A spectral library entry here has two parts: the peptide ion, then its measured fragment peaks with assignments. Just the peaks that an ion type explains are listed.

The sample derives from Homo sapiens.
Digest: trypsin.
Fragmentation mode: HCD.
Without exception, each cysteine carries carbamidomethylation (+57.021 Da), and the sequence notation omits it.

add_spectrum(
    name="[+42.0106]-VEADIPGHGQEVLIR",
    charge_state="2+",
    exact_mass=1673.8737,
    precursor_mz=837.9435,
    data=[(114.091, 7, "a1"), (175.118, 6, "y1"), (243.134, 11, "a2"), (253.119, 6, "b2-H2O"), (271.129, 25, "b2"), (288.205, 2, "y2"), (316.116, 3, "internal-EAD"), (342.168, 10, "b3"), (439.188, 3, "b4-H2O"), (457.194, 87, "b4"), (476.272, 6, "y8(2+)"), (500.362, 2, "y4"), (504.789, 3, "y9(2+)"), (544.311, 3, "y10-H2O(2+)"), (553.310, 57, "y10(2+)"), (570.288, 5, "b5"), (609.851, 14, "y11(2+)"), (667.375, 4, "y12(2+)"), (702.897, 5, "y13(2+)"), (767.416, 2, "y14(2+)"), (814.480, 12, "y7"), (828.939, 10, "prec-H2O(2+)"), (1008.560, 9, "y9"), (1105.611, 100, "y10")]
)
Certainty: 99%

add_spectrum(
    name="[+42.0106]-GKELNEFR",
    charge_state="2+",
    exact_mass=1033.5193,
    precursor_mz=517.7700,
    data=[(120.081, 17, "imm F"), (175.119, 10, "y1"), (200.139, 2, "a2"), (211.108, 17, "b2-NH3"), (215.139, 3, "internal-EL-CO"), (228.134, 58, "b2"), (243.135, 3, "internal-EL"), (249.123, 11, "internal-EF-CO"), (277.118, 7, "internal-EF"), (305.160, 2, "y2-NH3"), (322.188, 31, "y2"), (339.167, 2, "b3-H2O"), (340.148, 2, "b3-NH3"), (357.177, 28, "b3"), (433.218, 2, "y3-H2O"), (451.231, 10, "y3"), (470.259, 2, "b4"), (548.246, 2, "y4-NH3"), (565.273, 30, "y4"), (661.335, 1, "y5-NH3"), (678.357, 51, "y5"), (789.389, 11, "y6-H2O"), (807.400, 100, "y6")]
)
Certainty: 90%

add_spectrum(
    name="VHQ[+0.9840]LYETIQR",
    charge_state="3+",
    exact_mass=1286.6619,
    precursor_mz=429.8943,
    data=[(110.072, 12, "imm H"), (136.076, 100, "imm Y"), (175.119, 32, "y1"), (187.144, 25, "internal-TI-CO"), (215.139, 12, "internal-TI"), (237.135, 48, "b2"), (267.109, 9, "internal-HQ[+0.9840]"), (286.151, 24, "y2-NH3"), (303.178, 97, "y2"), (366.177, 47, "b3"), (416.262, 49, "y3"), (479.262, 43, "b4"), (517.310, 87, "y4"), (614.333, 8, "a5"), (628.344, 35, "y5-H2O"), (642.327, 28, "b5"), (771.366, 12, "b6"), (791.408, 7, "y6-H2O"), (854.405, 7, "b7-H2O")]
)
Certainty: 99%

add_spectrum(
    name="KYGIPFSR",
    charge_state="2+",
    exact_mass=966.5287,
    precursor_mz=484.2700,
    data=[(120.081, 4, "imm F"), (136.076, 8, "imm Y"), (158.092, 2, "y1-NH3"), (175.120, 11, "y1"), (221.093, 2, "internal-YG"), (245.128, 7, "y2-NH3"), (262.153, 2, "y2"), (264.171, 3, "a2"), (274.156, 5, "b2-H2O"), (275.139, 6, "b2-NH3"), (292.167, 7, "b2"), (332.161, 9, "b3-NH3"), (349.189, 4, "b3"), (409.221, 3, "y3"), (434.278, 12, "a4"), (445.246, 3, "b4-NH3"), (462.274, 6, "b4"), (475.761, 8, "prec-NH3(2+)"), (488.264, 3, "y4-H2O"), (489.248, 17, "y4-NH3"), (506.274, 93, "y4"), (619.359, 6, "y5"), (658.368, 2, "y6-H2O"), (676.380, 100, "y6"), (839.443, 99, "y7")]
)
Certainty: 90%